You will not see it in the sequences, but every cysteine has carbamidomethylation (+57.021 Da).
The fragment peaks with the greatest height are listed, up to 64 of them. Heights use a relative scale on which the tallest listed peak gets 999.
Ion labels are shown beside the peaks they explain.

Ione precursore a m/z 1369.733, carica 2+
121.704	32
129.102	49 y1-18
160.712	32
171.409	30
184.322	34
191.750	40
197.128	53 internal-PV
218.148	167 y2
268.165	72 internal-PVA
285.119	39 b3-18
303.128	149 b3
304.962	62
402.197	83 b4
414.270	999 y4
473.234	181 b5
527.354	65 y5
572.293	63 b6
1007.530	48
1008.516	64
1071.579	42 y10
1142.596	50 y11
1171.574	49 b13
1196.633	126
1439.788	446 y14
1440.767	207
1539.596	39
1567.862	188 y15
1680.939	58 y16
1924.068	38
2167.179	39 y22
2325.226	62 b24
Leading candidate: STNVAVDSGGGLLKPTVASQNQSLPVAK, 90%
Monoisotopic mass: 2737.4610 Da | Share of listed intensity explained: 79% | Cleavages seen: 12 of 27 | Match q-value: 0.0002 | Stretches of unproven order: S1-N3, D7-L12, P15-V17, S19-S23, P25-V26, A27-K28

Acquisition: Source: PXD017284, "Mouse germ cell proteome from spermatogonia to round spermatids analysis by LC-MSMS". This sample is of Mus musculus origin. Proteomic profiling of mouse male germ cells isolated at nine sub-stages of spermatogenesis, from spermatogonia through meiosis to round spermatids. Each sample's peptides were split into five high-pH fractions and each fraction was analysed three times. Experimental condition: material: male germ cells; fraction: fraction 4. Enzymatic digestion was performed using trypsin. Setup: Q Exactive HF, HCD.